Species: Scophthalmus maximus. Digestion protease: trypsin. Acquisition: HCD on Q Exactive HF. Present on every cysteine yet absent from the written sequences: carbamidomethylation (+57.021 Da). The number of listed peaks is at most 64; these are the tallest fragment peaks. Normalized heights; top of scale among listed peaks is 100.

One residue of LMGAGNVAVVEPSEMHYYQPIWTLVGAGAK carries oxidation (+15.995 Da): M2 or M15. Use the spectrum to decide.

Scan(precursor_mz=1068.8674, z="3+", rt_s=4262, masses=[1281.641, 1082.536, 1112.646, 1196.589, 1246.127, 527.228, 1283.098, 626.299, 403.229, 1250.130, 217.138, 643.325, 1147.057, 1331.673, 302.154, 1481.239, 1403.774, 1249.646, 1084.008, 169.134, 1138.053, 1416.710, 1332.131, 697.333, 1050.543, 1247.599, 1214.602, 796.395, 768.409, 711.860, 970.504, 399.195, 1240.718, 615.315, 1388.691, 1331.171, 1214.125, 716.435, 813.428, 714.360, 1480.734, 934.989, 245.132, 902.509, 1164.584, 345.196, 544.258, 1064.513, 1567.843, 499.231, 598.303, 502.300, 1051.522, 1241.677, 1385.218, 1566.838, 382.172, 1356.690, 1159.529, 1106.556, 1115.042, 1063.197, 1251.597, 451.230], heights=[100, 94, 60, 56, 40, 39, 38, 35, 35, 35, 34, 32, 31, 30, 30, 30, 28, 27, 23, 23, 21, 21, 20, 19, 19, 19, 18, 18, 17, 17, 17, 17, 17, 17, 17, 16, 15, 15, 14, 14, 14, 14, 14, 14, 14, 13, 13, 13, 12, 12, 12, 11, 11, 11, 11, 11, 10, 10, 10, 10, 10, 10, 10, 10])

The modification lies on M15, hence LMGAGNVAVVEPSEM[Oxidation]HYYQPIWTLVGAGAK. M15 accounts for y19++ at 1082.536, y21++ at 1196.589 and y23++ at 1281.641, which M2 cannot do.

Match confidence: 0.99
Marked peaks:
* 403.23 = y5
* 502.30 = y6
* 716.44 = y8
* 902.51 = y9
* 1112.65 = y11
* 1240.72 = y12
* 1403.77 = y13
* 1566.84 = y14
* 1082.54 = y19++
* 1147.06 = y20++
* 1196.59 = y21++
* 1246.13 = y22++
* 1281.64 = y23++
* 1331.17 = y24++
* 1416.71 = y26++
* 1480.73 = y28++
* 245.13 = b2
* 302.15 = b3
* 544.26 = b6
* 643.33 = b7
* 714.36 = b8
* 813.43 = b9
* 1138.05 = y20-H2O++
* 1164.58 = y21-CH4SO++
* 1214.13 = y22-CH4SO++
* 1249.65 = y23-CH4SO++
* 527.23 = b6-NH3
* 626.30 = b7-NH3
* 697.33 = b8-NH3
* 796.40 = b9-NH3
* 217.14 = a2
* 1063.20 = p-NH3+++
* 1331.67 = y24++ 13C
* 1481.24 = y28++ 13C
* 1567.84 = y14 13C